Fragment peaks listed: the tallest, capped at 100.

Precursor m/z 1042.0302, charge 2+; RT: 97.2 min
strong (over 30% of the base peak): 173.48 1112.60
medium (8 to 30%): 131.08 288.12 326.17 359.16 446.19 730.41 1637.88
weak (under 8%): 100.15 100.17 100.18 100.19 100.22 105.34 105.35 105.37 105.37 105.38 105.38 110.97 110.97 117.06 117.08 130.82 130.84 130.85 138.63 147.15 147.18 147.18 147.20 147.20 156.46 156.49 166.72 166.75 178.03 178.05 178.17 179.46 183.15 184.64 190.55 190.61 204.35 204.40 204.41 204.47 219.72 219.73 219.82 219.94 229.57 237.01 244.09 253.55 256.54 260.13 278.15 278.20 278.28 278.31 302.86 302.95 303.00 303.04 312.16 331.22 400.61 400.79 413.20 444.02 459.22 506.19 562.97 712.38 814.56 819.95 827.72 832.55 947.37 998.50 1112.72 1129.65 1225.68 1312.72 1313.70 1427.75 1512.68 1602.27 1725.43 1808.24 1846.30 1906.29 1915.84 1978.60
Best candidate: [+57.0215]-TEASPLDSLAPVDLALEER
Probability correct: 40%
Other contenders: something else [60%]
Peak identities: 131.08 a1+; 260.13 a2+; 288.12 b2+; 312.16 internal PVD; 326.17 internal PLD; 359.16 b3+; 413.20 internal SPLD; 446.19 b4+; 730.41 y6+; 1112.60 y10+; 1225.68 y11+; 1312.72 y12+; 1427.75 y13+; 1637.88 y15+

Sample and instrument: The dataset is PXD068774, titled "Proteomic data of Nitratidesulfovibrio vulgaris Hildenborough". Origin (species): Nitratidesulfovibrio vulgaris str. Hildenborough. Experimental condition: strain: Hildenborough DSM 644; material: whole cell pellet; treatment: no sulfamethoxazole; dose: 0 µM; medium: hydrogen, acetate, sulfate; time: day 31, late stationary phase; extract: tryptic digest of crude extract. The digestion used trypsin. Note that the data were acquired on Orbitrap Fusion with HCD fragmentation.